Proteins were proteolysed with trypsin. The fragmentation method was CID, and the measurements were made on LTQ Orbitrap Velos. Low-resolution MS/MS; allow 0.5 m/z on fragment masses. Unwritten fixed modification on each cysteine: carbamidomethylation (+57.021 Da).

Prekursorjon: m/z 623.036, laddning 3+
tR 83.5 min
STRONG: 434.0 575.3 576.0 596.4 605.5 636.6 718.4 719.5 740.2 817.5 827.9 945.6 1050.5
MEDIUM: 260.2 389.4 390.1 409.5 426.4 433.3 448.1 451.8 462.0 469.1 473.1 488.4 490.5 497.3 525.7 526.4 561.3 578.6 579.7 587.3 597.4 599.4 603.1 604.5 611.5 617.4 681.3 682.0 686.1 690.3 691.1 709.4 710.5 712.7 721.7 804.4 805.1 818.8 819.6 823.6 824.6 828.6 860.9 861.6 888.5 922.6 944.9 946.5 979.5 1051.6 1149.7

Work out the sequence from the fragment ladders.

From precursor m/z 623.036 and charge 3+, the neutral mass comes to 1866.086 Da.

In the y series, reading runs from the C-terminus and begins at water plus a proton (19.018):
y2 260.2: +241.2 = a gap that fits K/Q + L/I (order open)
y3 389.4: +129.2 = E
y4 488.4: +99.0 = V
y5 617.4: +129.0 = E
y6 718.4: +101.0 = T
y7 817.5: +99.1 = V
y8 888.5: +71.0 = A
y9 945.6: +57.1 = G
Mass difference, last y ion to MH+: 921.5 = a gap of unknown composition

b series, reading in from the N-terminus, initial value a proton (1.007):
b? 426.4: +425.4 = a gap of unknown composition
b? 497.3: +70.9 = A
b? 596.4: +99.1 = V
b? 709.4: +113.0 = L/I
b? 823.6: +114.2 = N
b? 922.6: +99.0 = V
b? 979.5: +56.9 = G
b? 1149.7: +170.2 = a gap that fits A + V, or G + L/I (order open)

Reading, N- to C-terminus: <425.4>AVLNVGAVTEVE<241.2> (unresolved stretches are given as masses). Any L could be I.

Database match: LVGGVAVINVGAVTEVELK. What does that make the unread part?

LVGGV accounts for the 425.4 gap (calc. 425.264).
LK accounts for the 241.2 gap (calc. 241.179).
Whole peptide: calculated 1866.083 Da, measured 1866.086.

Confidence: very high, 99%
Identified fragments:
mz,ion
260.2,y2
389.4,y3
488.4,y4
617.4,y5
718.4,y6
817.5,y7
888.5,y8
945.6,y9
636.6,y12 2+
686.1,y13 2+
721.7,y14 2+
827.9,y17 2+
426.4,b5
497.3,b6
596.4,b7
709.4,b8
823.6,b9
922.6,b10
462.0,b10 2+
979.5,b11
490.5,b11 2+
525.7,b12 2+
1149.7,b13
575.3,b13 2+
740.2,b16 2+
804.4,b17 2+
860.9,b18 2+
599.4,y5-H2O
597.4,b7 13C
719.5,y6 13C
824.6,b9 13C
946.5,y9 13C